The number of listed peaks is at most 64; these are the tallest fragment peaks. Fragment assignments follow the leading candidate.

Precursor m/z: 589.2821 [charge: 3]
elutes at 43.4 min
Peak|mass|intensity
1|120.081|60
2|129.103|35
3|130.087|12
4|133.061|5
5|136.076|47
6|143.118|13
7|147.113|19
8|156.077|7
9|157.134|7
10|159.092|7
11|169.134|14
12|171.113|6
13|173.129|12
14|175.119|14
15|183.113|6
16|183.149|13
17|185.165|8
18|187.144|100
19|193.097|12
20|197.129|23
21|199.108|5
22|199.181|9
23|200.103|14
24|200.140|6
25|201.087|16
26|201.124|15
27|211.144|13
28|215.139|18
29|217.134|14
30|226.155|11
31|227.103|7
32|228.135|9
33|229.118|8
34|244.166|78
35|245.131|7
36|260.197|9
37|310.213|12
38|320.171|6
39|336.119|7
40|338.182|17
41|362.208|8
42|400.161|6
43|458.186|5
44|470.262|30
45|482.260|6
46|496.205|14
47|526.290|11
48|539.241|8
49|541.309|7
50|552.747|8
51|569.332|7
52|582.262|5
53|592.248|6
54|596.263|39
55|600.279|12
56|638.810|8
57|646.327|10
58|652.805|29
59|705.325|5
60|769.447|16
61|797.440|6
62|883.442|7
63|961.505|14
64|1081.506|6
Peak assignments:
b2 +SL 201.124
b3 +H 338.182
b5 +FD 600.279
b9++ 539.241
b10++ +N 596.263
b11++ +L 652.805
y2-H2O 200.103
y2-NH3 201.087
b2-H2O 183.113
b3-H2O 320.171
b5-H2O 582.262
a2 173.129
HFD internal 400.161
PQDHN internal 592.248
Imm-F 120.081
Match: SLHFDPQDHNLPFQA, 0.85; or anything else, 0.15
Mods: none | Monoisotopic mass: 1764.8220 Da | Mass error: +1.4 ppm | Cleavages seen: 6 of 14 | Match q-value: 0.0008 | Organism: Mus musculus

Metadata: The sample was sourced from Mus musculus. Recorded for this sample: material: kidney mitochondrial membranes; genotype: wild type; health: healthy; time: age 4-5 weeks. Protease for the digest: trypsin. Fragmentation by HCD; spectra measured on Q Exactive HF.